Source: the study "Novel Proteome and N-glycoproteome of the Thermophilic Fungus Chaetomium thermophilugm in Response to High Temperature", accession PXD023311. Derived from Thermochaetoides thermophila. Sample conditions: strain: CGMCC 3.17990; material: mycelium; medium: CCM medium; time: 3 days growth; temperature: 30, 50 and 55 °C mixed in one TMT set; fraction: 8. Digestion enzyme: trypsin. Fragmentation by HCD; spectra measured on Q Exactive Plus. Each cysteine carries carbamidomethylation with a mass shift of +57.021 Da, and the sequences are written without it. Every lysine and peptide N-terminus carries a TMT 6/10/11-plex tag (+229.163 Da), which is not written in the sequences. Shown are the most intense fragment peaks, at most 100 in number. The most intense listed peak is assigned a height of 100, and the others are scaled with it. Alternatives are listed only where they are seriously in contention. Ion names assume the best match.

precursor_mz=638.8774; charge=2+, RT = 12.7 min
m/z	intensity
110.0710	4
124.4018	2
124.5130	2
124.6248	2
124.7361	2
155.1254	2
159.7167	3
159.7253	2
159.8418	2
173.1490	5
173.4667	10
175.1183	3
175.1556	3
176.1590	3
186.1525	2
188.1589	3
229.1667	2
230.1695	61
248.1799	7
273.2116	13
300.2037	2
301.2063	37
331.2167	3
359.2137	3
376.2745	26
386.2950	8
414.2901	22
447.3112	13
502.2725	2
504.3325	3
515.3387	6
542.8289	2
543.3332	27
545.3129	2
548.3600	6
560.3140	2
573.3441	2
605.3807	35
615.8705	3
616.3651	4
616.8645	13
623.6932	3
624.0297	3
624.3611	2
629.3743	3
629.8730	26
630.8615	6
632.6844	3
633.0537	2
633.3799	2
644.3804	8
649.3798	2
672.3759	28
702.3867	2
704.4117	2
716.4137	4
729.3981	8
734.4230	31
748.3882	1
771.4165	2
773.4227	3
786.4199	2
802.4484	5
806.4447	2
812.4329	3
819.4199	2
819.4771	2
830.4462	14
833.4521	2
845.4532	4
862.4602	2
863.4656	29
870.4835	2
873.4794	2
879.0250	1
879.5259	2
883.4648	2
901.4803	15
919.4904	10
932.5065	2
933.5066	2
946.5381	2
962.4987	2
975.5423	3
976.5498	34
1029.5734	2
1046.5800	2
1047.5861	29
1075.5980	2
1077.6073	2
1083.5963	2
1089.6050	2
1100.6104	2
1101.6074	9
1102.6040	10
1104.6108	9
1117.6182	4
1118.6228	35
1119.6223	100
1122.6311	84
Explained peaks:
376.2745 → y1
447.3112 → y2
548.3600 → y3
605.3807 → y4
734.4230 → y5
863.4656 → y6
976.5498 → y7
301.2063 → b1
414.2901 → b2
543.3332 → b3
672.3759 → b4
729.3981 → b5
830.4462 → b6
901.4803 → b7
716.4137 → y5-H2O
845.4532 → y6-H2O
812.4329 → b6-H2O
883.4648 → b7-H2O
273.2116 → a1
386.2950 → a2
515.3387 → a3
644.3804 → a4
802.4484 → a6
629.8730 → parent-H2O++
230.1695 → cleaved tag
Possible sequences:
- ALEEGTAK	0.99
Molecular formula: C50[13C]8H99N11[15N]2O18
Theoretical neutral mass: 1275.7440 Da
Mass error: -2.9 ppm
Bond coverage: 7 of 7
Observed mass: 1275.740 Da